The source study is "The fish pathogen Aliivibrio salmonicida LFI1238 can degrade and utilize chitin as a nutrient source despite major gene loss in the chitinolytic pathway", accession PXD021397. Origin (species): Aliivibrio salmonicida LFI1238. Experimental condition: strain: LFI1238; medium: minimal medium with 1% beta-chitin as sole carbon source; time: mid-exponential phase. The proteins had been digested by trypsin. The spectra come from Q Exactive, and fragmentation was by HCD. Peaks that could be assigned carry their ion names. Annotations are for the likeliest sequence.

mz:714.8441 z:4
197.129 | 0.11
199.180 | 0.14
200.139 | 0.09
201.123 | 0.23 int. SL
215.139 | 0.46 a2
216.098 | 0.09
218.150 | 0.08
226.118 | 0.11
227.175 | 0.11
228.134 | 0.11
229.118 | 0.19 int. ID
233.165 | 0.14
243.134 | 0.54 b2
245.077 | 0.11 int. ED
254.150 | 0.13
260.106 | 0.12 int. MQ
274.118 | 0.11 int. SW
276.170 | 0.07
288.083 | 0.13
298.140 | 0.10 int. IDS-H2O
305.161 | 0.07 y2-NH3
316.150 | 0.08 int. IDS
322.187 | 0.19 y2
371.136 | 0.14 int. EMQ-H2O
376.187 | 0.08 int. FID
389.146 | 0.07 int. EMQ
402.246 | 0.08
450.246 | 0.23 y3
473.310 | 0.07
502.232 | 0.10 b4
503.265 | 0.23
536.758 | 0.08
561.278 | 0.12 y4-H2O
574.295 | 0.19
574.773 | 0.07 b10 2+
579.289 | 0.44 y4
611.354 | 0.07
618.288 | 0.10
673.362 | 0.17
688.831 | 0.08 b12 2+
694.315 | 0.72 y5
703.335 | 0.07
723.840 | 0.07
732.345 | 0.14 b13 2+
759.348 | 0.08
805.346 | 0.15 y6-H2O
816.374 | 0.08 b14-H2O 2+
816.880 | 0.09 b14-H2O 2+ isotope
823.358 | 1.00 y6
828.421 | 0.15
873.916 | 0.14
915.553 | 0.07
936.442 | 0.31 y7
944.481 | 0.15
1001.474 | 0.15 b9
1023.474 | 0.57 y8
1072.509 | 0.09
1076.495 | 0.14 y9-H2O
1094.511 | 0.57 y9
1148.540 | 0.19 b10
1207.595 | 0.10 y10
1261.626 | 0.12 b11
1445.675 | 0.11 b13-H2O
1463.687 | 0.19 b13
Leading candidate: LEMQGDKQAFIDSWIASLEDEQFR (prob. 99%)
Modified residues: none
Precursor error: +1.3 ppm
Share of listed intensity explained: 72%
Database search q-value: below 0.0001